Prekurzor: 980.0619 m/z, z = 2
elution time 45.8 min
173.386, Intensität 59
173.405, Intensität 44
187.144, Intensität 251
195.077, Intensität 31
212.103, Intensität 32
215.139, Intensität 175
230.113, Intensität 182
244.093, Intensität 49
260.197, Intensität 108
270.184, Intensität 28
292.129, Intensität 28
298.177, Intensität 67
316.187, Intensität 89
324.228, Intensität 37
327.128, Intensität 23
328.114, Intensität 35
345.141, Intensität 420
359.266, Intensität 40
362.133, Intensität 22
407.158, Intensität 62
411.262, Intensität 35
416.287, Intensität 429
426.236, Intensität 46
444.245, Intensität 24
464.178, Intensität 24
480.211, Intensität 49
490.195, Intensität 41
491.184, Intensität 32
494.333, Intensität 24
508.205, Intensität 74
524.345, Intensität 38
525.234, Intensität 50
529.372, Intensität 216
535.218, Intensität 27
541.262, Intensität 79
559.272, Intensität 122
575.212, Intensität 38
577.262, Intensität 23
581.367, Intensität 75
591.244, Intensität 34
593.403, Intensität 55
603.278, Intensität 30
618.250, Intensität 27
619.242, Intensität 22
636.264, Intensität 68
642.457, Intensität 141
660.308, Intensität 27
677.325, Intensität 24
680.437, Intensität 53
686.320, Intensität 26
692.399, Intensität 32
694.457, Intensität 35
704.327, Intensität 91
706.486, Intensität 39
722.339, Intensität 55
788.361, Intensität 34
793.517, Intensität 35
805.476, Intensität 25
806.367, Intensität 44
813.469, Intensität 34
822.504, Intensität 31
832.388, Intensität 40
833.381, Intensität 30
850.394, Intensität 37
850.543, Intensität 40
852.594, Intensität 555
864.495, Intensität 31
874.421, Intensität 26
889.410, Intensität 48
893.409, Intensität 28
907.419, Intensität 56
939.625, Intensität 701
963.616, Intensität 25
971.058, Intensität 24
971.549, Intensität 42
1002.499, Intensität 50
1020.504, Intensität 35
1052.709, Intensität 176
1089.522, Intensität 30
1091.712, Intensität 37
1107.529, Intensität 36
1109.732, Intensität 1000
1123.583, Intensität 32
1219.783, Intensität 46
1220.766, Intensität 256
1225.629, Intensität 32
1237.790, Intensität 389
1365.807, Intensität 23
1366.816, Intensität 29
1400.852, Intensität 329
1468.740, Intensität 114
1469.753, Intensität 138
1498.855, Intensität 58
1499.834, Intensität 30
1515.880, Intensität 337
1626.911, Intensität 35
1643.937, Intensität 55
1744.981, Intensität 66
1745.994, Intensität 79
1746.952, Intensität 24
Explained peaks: 260.20 y2, 359.27 y3, 416.29 y4, 529.37 y5, 642.46 y6, 852.59 y8, 939.63 y9, 1052.71 y10, 1109.73 y11, 1237.79 y12, 1400.85 y13, 1515.88 y14, 1643.94 y15, 1744.98 y16, 215.14 b2, 316.19 b3, 444.25 b4, 559.27 b5, 722.34 b6, 850.39 b7, 907.42 b8, 1020.50 b9, 1107.53 b10, 1091.71 y11-H2O, 1219.78 y12-H2O, 1220.77 y12-NH3, 1498.86 y14-NH3, 1626.91 y15-NH3, 813.47 y15-H2O²⁺, 298.18 b3-H2O, 426.24 b4-H2O, 541.26 b5-H2O, 704.33 b6-H2O, 832.39 b7-H2O, 889.41 b8-H2O, 1002.50 b9-H2O, 1089.52 b10-H2O, 187.14 a2, 971.06 p-H2O²⁺, 971.55 p-NH3²⁺, 212.10 int. TQ-H2O, 230.11 int. TQ, 244.09 int. QD, 270.18 int. IGV, 292.13 int. YQ, 324.23 int. PLL, 327.13 int. TQD-H2O, 345.14 int. TQD, 407.16 int. QDY, 411.26 int. LSPL, 464.18 int. DYQG, 494.33 int. PLLIG, 508.21 int. TQDY, 535.22 int. QDYQ, 593.40 int. PLLIGV, 1745.99 y16 M+1
Rank 1: TITQDYQGLSPLLIGVLK
Match confidence: 99%
Mods: none
Calculated monoisotopic mass: 1958.1088 Da
Mass error: +0.2 ppm
Bond coverage: 14 of 17
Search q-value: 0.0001

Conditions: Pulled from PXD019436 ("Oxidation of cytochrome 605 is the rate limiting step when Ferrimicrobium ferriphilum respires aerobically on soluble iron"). Derived from Ferrimicrobium acidiphilum DSM 19497. Sample details: run type: fraction series; strain: DSM 19497; material: cells; fraction: basic reverse phase fraction 04. enzyme=trypsin. Instrument: Orbitrap Fusion; fragmentation: HCD.